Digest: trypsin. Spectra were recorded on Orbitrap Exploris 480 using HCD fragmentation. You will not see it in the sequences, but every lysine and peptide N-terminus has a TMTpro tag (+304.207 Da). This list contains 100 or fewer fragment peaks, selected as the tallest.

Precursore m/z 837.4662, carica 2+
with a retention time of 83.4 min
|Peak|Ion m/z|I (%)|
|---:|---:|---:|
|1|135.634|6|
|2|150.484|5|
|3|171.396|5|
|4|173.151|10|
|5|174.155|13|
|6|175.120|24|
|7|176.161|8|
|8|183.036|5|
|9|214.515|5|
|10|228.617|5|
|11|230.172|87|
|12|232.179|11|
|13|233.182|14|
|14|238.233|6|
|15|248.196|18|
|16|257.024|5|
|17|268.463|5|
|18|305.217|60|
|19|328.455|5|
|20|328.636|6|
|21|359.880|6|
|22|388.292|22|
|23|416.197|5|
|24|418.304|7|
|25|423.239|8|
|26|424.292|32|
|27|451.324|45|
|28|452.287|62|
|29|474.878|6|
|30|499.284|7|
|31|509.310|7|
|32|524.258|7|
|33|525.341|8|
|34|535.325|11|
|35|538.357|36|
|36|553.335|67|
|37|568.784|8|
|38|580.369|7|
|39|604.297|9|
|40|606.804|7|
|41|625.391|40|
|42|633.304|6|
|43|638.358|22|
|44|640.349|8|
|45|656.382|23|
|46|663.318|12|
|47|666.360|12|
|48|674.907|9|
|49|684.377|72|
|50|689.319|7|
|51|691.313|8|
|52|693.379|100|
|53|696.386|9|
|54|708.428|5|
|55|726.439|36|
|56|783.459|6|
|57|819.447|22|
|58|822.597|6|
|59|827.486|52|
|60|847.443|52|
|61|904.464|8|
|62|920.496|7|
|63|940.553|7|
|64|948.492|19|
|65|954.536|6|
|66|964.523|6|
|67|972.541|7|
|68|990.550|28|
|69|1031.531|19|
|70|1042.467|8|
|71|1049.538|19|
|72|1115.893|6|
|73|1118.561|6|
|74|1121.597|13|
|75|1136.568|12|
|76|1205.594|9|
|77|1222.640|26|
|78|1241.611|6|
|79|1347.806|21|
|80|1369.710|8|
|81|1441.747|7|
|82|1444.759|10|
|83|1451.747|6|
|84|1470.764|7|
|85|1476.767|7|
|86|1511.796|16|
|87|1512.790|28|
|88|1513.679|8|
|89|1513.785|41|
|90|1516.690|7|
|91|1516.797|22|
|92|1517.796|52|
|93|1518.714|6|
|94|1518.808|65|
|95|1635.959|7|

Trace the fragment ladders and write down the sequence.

Precursor m/z 837.4662 at 2+ works out to 1672.918 Da neutral mass.

y-ion ladder, read starting at the C-terminus, from H2O plus a proton (19.018):
y1 451.324: +432.306 = K(+304.21)
y2 538.357: +87.033 = S
y3 625.391: +87.034 = S
y4 726.439: +101.048 = T
y5 827.486: +101.047 = T
y6 990.550: +163.064 = Y
y7 1121.597: +131.047 = M
y8 1222.640: +101.043 = T
The whole peptide (MH+) lies 451.29 above the last y ion, matching F with the terminal +304.21

b ladder as read from the N-terminus, with a proton (1.007) as the base:
b1 452.287: +451.280 = F with the terminal +304.21
b2 553.335: +101.048 = T
b3 684.377: +131.042 = M
b4 847.443: +163.066 = Y
b5 948.492: +101.049 = T
b6 1049.538: +101.046 = T
b7 1136.568: +87.030 = S
Going from the last b ion to the whole peptide (MH+ minus water): 519.35 = possibly K(+304.21) + S (order not shown)

Result: FTMYTTSSK, 1672.899 Da (calculated).

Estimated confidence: confident
What each peak is:
ion	m/z
intact tag	305.217
a1	424.292
y1	451.324
b1	452.287
a2	525.341
b2-H2O	535.325
y2	538.357
b2	553.335
y3	625.391
a3	656.382
b3-H2O	666.360
b3	684.377
y4-H2O	708.428
y4	726.439
a4	819.447
y5	827.486
b4	847.443
a5	920.496
b5	948.492
y6-H2O	972.541
y6	990.550
b6-H2O	1031.531
b6	1049.538
b7-H2O	1118.561
y7	1121.597
b7	1136.568
b8-H2O	1205.594
y8	1222.640